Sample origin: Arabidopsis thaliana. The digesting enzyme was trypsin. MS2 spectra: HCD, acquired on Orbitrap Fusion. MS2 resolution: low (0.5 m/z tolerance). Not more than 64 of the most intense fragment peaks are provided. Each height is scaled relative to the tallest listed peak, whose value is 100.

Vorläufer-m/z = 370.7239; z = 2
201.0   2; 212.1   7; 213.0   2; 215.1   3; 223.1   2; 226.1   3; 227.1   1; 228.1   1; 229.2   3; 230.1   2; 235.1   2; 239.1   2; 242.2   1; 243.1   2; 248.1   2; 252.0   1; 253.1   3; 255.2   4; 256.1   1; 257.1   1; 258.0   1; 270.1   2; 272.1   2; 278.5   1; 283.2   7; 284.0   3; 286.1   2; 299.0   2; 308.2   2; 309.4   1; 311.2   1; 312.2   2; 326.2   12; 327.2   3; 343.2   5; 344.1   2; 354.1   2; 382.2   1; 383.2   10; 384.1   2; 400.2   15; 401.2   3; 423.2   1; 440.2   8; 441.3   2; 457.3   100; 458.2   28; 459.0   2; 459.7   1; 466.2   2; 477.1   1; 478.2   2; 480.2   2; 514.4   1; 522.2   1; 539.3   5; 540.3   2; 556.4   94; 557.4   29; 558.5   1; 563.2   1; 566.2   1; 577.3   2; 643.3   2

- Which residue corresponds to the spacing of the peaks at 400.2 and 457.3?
  With a residue mass of 57.0, glycine (G) matches the gap of 57.1.

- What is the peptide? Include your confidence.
    ALVGGPAR - 0.99

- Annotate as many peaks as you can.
  y3 343.2
y4 400.2
y5 457.3
y6 556.4
y3-NH3 326.2
y4-NH3 383.2
y5-NH3 440.2
y6-NH3 539.3
y4-NH3 isotope 384.1
y4 isotope 401.2
y5-NH3 isotope 441.3
y5 isotope 458.2
y6-NH3 isotope 540.3
y6 isotope 557.4

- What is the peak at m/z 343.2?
  m/z 343.2 is y3: the last 3 residues (PAR), charge 1+.

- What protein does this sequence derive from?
  Magnesium-chelatase subunit ChlH, chloroplastic (CHLH, Q9FNB0), residues 393 to 400; it is shared, with other genes numbering 1.